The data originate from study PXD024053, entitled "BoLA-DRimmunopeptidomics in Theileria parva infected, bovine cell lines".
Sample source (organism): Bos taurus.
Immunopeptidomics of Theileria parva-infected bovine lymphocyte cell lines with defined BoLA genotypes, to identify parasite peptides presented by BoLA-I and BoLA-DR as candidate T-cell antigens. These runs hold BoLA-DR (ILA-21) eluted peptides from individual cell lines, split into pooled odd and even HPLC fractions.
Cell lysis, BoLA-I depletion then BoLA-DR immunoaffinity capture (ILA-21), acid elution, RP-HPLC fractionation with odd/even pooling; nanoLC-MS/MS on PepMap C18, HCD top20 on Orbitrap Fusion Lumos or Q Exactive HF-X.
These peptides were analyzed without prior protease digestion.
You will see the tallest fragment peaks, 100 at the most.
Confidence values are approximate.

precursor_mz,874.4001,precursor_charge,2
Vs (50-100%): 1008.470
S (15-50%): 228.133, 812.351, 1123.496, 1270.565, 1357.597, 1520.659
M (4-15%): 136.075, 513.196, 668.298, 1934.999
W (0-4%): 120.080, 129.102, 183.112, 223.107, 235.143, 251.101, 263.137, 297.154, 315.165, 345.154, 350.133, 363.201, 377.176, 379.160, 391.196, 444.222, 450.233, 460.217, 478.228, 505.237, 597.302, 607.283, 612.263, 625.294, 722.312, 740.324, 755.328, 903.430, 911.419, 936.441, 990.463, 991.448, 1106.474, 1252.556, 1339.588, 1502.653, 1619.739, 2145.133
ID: GAVYSFDPVGSYQRDS
Est. probability: 99%
Modified residues: none | Molecular formula: C77H110N20O27 | Bond coverage: 12 of 15 | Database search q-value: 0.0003 | Source protein: Proteasome subunit beta type-1 (PSMB1, Q2TBX6) | Position in protein: 147-162 | Taxon: Bos taurus | Stretches of unproven order: G1-A2, R14-S16
Peak identities: 377.176 -> y3, 505.237 -> y4, 668.298 -> y5, 755.328 -> y6, 812.351 -> y7, 911.419 -> y8, 1008.470 -> y9, 1123.496 -> y10, 1270.565 -> y11, 1357.597 -> y12, 1520.659 -> y13, 1619.739 -> y14, 228.133 -> b3, 391.196 -> b4, 478.228 -> b5, 625.294 -> b6, 740.324 -> b7, 936.441 -> b9, 990.463 -> y9-H2O, 991.448 -> y9-NH3, 1106.474 -> y10-NH3, 1252.556 -> y11-H2O, 1339.588 -> y12-H2O, 1502.653 -> y13-H2O, 460.217 -> b5-H2O, 607.283 -> b6-H2O, 722.312 -> b7-H2O, 363.201 -> a4, 450.233 -> a5, 597.302 -> a6, 223.107 -> internal-YS-CO, 235.143 -> internal-VY-CO, 251.101 -> internal-YS, 263.137 -> internal-VY, 350.133 -> internal-SFD, 379.160 -> internal-SYQ, 513.196 -> internal-YSFD, 120.080 -> imm F, 136.075 -> imm Y